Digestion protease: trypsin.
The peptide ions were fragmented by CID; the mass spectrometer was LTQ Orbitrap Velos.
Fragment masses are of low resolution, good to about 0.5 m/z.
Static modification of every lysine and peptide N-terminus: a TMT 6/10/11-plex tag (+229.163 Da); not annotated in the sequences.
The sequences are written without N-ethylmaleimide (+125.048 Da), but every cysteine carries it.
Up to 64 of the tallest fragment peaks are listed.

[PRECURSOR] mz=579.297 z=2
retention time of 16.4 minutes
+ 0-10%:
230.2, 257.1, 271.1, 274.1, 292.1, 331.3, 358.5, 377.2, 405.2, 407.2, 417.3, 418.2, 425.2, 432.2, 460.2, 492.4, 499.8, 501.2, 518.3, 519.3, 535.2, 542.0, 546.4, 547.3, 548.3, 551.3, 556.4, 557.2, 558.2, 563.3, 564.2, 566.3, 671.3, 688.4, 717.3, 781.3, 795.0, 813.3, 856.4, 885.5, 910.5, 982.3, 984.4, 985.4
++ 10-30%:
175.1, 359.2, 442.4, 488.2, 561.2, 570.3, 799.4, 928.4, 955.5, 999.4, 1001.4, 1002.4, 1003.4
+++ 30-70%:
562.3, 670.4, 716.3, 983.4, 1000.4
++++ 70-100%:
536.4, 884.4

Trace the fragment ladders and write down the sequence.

At charge 2+, a precursor m/z of 579.297 gives a neutral mass of 1156.579 Da.

Series: y; read from: C-terminus; start: water plus a proton (19.018):
y1 175.1: +156.1 = R
y2 274.1: +99.0 = V
y4 442.4: +168.3 = a gap that could be A + P
y5 670.4: +228.0 = C(+125.05)
y6 799.4: +129.0 = E
Subtracting the last y ion from MH+: 358.2 = E with the terminal +229.16

The b series is read from the N-terminus and starts from a proton (1.007):
b1 359.2: +358.2 = E with the terminal +229.16
b2 488.2: +129.0 = E
b3 716.3: +228.1 = C(+125.05)
b4 813.3: +97.0 = P
b5 884.4: +71.1 = A
b6 983.4: +99.0 = V
Remainder from the last b ion to MH+ minus water: 156.2 = R

matched_peptide = EECPAVR; calculated_mass = 1156.575 Da.

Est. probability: 99%
Peak labels: y(1) at 175.1, y(2) at 274.1, y(4) at 442.4, y(5) at 670.4, y(6) at 799.4, b(1) at 359.2, b(2) at 488.2, b(3) at 716.3, b(4) at 813.3, b(5) at 884.4, b(6) at 983.4, y(2)-NH3 at 257.1, y(4)-NH3 at 425.2, y(6)-H2O at 781.3, a(1) at 331.3, a(2) at 460.2, a(3) at 688.4, a(5) at 856.4, a(6) at 955.5, p-H2O(2+) at 570.3, y(5) M+1 at 671.3, b(3) M+1 at 717.3, b(5) M+1 at 885.5, b(6) M+1 at 984.4